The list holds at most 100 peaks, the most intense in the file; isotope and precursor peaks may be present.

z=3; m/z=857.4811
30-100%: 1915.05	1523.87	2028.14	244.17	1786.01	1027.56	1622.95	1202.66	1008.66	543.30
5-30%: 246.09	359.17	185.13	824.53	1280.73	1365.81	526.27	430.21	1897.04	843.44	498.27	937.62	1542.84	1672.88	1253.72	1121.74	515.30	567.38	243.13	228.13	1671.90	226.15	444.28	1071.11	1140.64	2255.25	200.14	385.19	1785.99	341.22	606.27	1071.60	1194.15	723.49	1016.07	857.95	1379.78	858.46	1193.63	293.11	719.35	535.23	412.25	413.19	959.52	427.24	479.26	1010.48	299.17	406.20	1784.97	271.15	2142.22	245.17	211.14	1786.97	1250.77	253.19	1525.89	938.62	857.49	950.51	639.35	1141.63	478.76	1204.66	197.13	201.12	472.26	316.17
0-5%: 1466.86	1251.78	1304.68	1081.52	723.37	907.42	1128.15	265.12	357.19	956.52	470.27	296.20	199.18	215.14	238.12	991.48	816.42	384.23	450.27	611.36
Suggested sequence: ALMNLIEYVGTDEIALTRPLIPK
Confidence in the match: 99%
Other possibilities: none
Molecular formula: C117H196N28O34S
Theoretical neutral mass: 2569.4189 Da
Precursor error: +1.0 ppm
Taxon: Nematostella vectensis
Residues whose order the peaks leave open: A1-L2, P19-I21, P22-K23
Annotation: 185.13 (b2) | 197.13 (internal-LT-H2O) | 200.14 (internal-NL-CO) | 211.14 (internal-PL) | 215.14 (internal-LT) | 226.15 (y2-H2O) | 228.13 (internal-NL) | 243.13 (internal-IE) | 244.17 (y2) | 245.17 (y2 isotope) | 246.09 (internal-MN) | 265.12 (internal-EY-CO) | 293.11 (internal-EY) | 316.17 (b3) | 341.22 (internal-NLI) | 359.17 (internal-LMN) | 406.20 (internal-IEY) | 413.19 (b4-NH3) | 430.21 (b4) | 472.26 (internal-LMNL) | 515.30 (a5) | 526.27 (b5-NH3) | 543.30 (b5) | 567.38 (y5) | 639.35 (b6-NH3) | 723.49 (y6) | 824.53 (y7) | 937.62 (y8) | 1008.66 (y9) | 1071.11 (y19++) | 1121.74 (y10) | 1128.15 (y20++) | 1250.77 (y11) | 1365.81 (y12) | 1466.86 (y13) | 1523.87 (y14) | 1622.95 (y15) | 1786.01 (y16) | 1897.04 (y17-H2O) | 1915.05 (y17) | 2028.14 (y18) | 2255.25 (y20)

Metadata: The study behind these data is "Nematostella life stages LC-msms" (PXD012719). Taxonomy: Nematostella vectensis. Cleavage enzyme: trypsin. What were the spectra measured on? Q Exactive. Fragment peaks have been charge-reduced to 1+ wherever their charge could be determined.